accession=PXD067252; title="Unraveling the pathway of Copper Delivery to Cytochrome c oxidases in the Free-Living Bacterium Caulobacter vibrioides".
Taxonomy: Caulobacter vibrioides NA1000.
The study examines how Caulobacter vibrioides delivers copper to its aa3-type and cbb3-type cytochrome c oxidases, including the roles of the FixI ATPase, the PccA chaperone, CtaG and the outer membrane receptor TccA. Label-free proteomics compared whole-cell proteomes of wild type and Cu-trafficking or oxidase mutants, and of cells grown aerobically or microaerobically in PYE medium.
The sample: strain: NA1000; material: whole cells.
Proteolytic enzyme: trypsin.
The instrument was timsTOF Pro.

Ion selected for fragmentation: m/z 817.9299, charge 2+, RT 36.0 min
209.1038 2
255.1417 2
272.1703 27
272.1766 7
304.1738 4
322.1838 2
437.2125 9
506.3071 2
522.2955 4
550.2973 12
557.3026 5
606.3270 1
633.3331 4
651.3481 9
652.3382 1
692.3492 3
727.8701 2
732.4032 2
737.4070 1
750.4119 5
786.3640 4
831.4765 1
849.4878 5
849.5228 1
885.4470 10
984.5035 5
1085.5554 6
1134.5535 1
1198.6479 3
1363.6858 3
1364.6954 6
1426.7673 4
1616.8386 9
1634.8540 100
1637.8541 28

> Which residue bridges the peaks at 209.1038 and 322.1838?
The gap amounts to 113.0800; the matching residue is leucine or isoleucine (L/I) at residue mass 113.0841.

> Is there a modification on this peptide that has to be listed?
No modifications to list.

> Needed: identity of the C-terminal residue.
The residue is arginine (R).

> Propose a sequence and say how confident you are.
HALDLTVVNDAVDPR - near certain

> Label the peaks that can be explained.
209.1038 [b2], 255.1417 [y2-NH3], 272.1703 [y2], 304.1738 [b3-H2O], 322.1838 [b3], 437.2125 [b4], 550.2973 [b5], 557.3026 [y5], 633.3331 [b6-H2O], 651.3481 [b6], 732.4032 [b7-H2O], 750.4119 [b7], 786.3640 [y7], 831.4765 [b8-H2O], 849.4878 [b8], 885.4470 [y8], 984.5035 [y9], 1085.5554 [y10], 1198.6479 [y11], 1363.6858 [b13], 1426.7673 [y13], 1634.8540 [precursor]

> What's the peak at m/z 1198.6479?
m/z 1198.6479 represents y11, namely the last 11 residues (LTVVNDAVDPR), charge 1+.

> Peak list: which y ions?
y2, y5, y7, y8, y9, y10, y11 and y13.